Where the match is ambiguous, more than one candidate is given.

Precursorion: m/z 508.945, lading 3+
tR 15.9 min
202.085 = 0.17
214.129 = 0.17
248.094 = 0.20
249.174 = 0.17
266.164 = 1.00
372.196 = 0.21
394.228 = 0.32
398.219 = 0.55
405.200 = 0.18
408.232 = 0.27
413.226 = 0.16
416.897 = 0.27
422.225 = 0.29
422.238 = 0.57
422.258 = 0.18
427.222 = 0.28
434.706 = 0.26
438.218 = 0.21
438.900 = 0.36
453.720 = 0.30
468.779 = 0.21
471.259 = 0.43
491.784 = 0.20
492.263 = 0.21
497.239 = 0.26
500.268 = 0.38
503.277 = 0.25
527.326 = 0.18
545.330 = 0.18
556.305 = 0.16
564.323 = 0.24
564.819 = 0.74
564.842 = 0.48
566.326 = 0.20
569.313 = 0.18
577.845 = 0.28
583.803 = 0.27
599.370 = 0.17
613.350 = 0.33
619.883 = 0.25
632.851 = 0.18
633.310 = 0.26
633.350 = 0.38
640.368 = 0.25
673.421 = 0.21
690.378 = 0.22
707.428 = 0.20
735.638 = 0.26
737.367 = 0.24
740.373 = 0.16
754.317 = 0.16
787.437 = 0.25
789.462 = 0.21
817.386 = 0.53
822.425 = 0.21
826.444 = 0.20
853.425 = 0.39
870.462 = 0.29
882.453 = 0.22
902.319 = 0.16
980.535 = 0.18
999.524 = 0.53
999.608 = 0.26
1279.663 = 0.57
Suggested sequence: LFHKPDDRVNGVK
Probability correct: 99%
PTMs: none
Calculated monoisotopic mass: 1523.8209 Da
Explained intensity: 24%
Bond coverage: 7 of 12
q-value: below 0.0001
Observed mass: 1523.813 Da
Residues whose order the peaks leave open: P5-D6, R8-G11, V12-K13
Fragment assignments: 787.44 is y7 | 394.23 is y7²⁺ | 999.52 is y9 | 500.27 is y9²⁺ | 564.32 is y10²⁺ | 632.85 is y11²⁺ | 471.26 is y12³⁺ | 398.22 is b3 | 853.43 is b7 | 427.22 is b7²⁺ | 1279.66 is b11 | 503.28 is prec-NH3³⁺

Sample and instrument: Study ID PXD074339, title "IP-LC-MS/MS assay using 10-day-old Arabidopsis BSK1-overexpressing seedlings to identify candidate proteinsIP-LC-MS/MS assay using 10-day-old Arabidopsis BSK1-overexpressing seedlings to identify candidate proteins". The sample was sourced from Arabidopsis thaliana. Experimental condition: material: seedlings; time: 10 days; extract: anti-GFP immunoprecipitation. The protease here was trypsin. Note that the data were acquired on timsTOF Pro with CID fragmentation.